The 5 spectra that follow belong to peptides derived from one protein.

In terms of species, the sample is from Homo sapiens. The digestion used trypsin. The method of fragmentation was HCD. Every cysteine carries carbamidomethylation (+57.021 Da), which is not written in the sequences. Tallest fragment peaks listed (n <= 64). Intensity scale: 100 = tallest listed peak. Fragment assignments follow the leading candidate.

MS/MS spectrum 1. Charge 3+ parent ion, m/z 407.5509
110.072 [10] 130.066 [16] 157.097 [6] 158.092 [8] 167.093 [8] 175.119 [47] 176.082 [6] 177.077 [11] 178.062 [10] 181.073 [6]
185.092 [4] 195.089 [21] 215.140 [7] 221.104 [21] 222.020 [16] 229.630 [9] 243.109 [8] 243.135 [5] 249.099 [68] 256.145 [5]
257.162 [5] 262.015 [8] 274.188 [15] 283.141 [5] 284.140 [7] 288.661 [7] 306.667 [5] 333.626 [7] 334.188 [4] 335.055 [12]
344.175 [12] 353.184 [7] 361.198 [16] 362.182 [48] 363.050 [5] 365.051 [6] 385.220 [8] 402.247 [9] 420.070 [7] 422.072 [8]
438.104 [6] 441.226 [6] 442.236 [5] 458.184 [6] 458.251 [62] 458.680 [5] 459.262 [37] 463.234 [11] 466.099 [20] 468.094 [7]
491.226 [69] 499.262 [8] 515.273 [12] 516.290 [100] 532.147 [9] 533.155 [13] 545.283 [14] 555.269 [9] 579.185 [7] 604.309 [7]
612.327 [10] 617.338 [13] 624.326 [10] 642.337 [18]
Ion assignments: 175.119 is y1 +R; 274.188 is y2 +V; 402.247 is y3 +Q; 516.290 is y5 +GG; 617.338 is y6 +T; 249.099 is b2 +(pyro)-QH; 362.182 is b3 +L; 491.226 is b4 +E; 604.309 is b5 +I; 353.184 is b6++ +T; 158.092 is y1-NH3; 257.162 is y2-NH3; 385.220 is y3-NH3; 499.262 is y5-NH3; 344.175 is b3-H2O; 221.104 is a2; 334.188 is a3; 463.234 is a4; 215.140 is int. IT; 243.109 is int. GGQ; 243.135 is int. LE; 110.072 is imm H
Peptide: (pyro)-QHLEITGGQVR
Assignment confidence: confident, 99%
Other candidates: n/a

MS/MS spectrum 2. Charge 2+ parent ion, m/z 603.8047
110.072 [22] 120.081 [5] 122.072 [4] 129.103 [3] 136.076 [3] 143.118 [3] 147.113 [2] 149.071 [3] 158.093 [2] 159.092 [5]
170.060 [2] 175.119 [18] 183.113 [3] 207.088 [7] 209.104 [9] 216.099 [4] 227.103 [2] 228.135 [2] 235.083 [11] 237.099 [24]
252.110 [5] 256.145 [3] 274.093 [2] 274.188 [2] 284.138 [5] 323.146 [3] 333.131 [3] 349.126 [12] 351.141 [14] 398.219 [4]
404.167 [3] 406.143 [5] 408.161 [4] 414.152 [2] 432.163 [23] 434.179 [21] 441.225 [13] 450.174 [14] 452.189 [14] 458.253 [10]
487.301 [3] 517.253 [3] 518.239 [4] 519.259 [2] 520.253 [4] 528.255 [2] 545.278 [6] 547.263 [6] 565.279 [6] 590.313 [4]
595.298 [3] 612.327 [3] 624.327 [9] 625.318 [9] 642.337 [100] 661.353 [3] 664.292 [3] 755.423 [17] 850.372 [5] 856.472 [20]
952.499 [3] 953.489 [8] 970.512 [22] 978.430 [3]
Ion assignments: 175.119 is y1 +R; 458.253 is y3 +PW; 545.278 is y4 +S; 642.337 is y5 +P; 755.423 is y6 +L; 856.472 is y7 +T; 970.512 is y8 +N; 237.099 is b2 +(ac)-GH; 351.141 is b3 +N; 452.189 is b4 +T; 565.279 is b5 +L; 158.093 is y1-NH3; 441.225 is y3-NH3; 528.255 is y4-NH3; 624.327 is y5-H2O; 952.499 is y8-H2O; 953.489 is y8-NH3; 333.131 is b3-H2O; 434.179 is b4-H2O; 547.263 is b5-H2O; 209.104 is a2; 323.146 is a3; 595.298 is p-NH3++; 216.099 is int. NT; 252.110 is int. HN; 256.145 is int. PW-CO; 284.138 is int. PW; 110.072 is imm H; 159.092 is imm W
Peptide: (ac)-GHNTLPSPWR
Assignment confidence: confident, 99%
Other candidates: n/a

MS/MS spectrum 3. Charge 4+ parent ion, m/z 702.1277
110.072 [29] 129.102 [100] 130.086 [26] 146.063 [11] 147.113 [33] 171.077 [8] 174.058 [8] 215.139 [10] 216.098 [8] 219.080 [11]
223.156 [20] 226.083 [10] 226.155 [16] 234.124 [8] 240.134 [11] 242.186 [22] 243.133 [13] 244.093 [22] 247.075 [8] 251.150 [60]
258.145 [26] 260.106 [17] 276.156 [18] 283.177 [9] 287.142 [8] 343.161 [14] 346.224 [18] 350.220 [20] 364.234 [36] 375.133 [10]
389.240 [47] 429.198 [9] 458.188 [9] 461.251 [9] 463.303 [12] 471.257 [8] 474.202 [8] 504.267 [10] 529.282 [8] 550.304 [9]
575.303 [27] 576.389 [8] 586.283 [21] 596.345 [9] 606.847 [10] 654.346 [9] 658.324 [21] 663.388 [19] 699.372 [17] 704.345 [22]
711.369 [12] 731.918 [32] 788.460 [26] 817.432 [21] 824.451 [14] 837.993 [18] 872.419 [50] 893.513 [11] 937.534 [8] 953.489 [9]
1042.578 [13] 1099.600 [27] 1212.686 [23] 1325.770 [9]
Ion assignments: 147.113 is y1 +K; 276.156 is y2 +E; 389.240 is y3 +L; 504.267 is y4 +D; 575.303 is y5 +A; 704.345 is y6 +E; 817.432 is y7 +L; 1042.578 is y9 +PK; 1099.600 is y10 +G; 550.304 is y10++; 1212.686 is y11 +L; 606.847 is y11++; 1325.770 is y12 +L; 663.388 is y12++; 731.918 is y13++ +H; 788.460 is y14++ +L; 837.993 is y15++ +V; 174.058 is b1 +(ac)-M; 287.142 is b2 +I; 529.282 is b4 +KN; 658.324 is b5 +E; 872.419 is b7 +VD; 129.102 is y1-H2O; 130.086 is y1-NH3; 258.145 is y2-H2O; 893.513 is y16-NH3++; 146.063 is a1; 215.139 is int. LE-CO; 216.098 is int. NE-CO; 219.080 is int. DM-CO; 223.156 is int. LH-CO; 226.083 is int. NE-H2O; 226.155 is int. PK; 242.186 is int. IK; 243.133 is int. LE; 244.093 is int. NE; 247.075 is int. DM; 251.150 is int. LH; 260.106 is int. MQ; 283.177 is int. GPK; 343.161 is int. NEV; 350.220 is int. VLH; 364.234 is int. LHL; 375.133 is int. DMQ; 429.198 is int. LEAD; 458.188 is int. NEVD; 463.303 is int. VLHL; 471.257 is int. KNEV; 474.202 is int. VDMQ; 654.346 is int. PKLEAD; 110.072 is imm H
Peptide: (ac)-MIKNEVDMQVLHLLGPKLEADLEK
Assignment confidence: confident, 99%
Other candidates: n/a

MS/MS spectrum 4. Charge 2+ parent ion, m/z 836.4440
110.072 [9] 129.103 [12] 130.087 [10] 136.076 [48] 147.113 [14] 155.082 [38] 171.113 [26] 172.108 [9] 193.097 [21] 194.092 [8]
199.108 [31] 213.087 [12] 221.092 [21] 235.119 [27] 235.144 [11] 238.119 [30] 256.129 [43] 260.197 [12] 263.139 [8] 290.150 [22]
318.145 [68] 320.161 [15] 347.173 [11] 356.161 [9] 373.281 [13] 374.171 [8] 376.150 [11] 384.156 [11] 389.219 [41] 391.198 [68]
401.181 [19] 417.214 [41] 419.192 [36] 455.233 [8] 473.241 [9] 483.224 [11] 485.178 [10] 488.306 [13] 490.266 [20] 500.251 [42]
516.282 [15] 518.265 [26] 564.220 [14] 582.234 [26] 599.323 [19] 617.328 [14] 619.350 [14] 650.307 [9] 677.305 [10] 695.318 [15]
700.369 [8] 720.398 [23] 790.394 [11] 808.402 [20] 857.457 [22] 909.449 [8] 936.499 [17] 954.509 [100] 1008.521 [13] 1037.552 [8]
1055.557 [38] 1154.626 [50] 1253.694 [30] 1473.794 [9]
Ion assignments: 147.113 is y1 +K; 260.197 is y2 +L; 373.281 is y3 +L; 488.306 is y4 +N(deam); 619.350 is y5 +M; 720.398 is y6 +T; 857.457 is y7 +H; 954.509 is y8 +P; 1055.557 is y9 +T; 1154.626 is y10 +V; 1253.694 is y11 +V; 199.108 is b2 +TP; 256.129 is b3 +G; 419.192 is b4 +Y; 518.265 is b5 +V; 617.328 is b6 +V; 650.307 is b12++; 129.103 is y1-H2O; 130.087 is y1-NH3; 936.499 is y8-H2O; 1037.552 is y9-H2O; 238.119 is b3-H2O; 401.181 is b4-H2O; 500.251 is b5-H2O; 599.323 is b6-H2O; 700.369 is b7-H2O; 171.113 is a2; 391.198 is a4; 490.266 is a5; 155.082 is int. PG; 193.097 is int. GY-CO; 221.092 is int. GY; 235.119 is int. PH; 235.144 is int. YV-CO; 263.139 is int. YV; 318.145 is int. PGY; 320.161 is int. GYV; 417.214 is int. PGYV; 473.241 is int. MN(deam)LL; 516.282 is int. PGYVV; 582.234 is int. PHTMN(deam); 695.318 is int. PHTMN(deam)L; 110.072 is imm H; 136.076 is imm Y
Peptide: TPGYVVTPHTMN(deam)LLK
Assignment confidence: confident, 99%
Other candidates: n/a

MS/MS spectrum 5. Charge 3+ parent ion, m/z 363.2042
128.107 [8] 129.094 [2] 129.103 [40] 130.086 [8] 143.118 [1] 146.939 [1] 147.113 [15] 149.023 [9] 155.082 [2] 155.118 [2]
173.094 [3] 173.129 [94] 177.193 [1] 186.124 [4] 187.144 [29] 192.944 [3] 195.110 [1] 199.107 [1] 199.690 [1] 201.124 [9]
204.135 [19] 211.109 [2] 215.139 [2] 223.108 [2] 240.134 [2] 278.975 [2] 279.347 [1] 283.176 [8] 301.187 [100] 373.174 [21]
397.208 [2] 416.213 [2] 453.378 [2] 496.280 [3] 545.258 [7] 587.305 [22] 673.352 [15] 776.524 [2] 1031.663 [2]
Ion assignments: 147.113 is y1 +K; 204.135 is y2 +G; 301.187 is y3 +P; 416.213 is y4 +D; 545.258 is y5 +E; 673.352 is y6 +K; 201.124 is b2 +TV; 129.103 is y1-H2O; 130.086 is y1-NH3; 186.124 is y2-H2O; 283.176 is y3-H2O; 173.129 is a2; 155.082 is int. PG; 187.144 is int. TL-CO; 215.139 is int. TL; 373.174 is int. KED
Peptide: TVTLKEDPGK
Assignment confidence: confident, 99%
Other candidates: n/a

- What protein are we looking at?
  Glutamine--tRNA ligase (QARS1, P47897).

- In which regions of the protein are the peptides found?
  MIKNEVDMQVLHLLGPKLEADLEK (164-187), TPGYVVTPHTMNLLK (240-254), QHLEITGGQVR (255-265), GHNTLPSPWR (367-376), TVTLKEDPGK (765-774).

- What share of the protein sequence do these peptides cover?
  70 of 775 residues, which is 9%.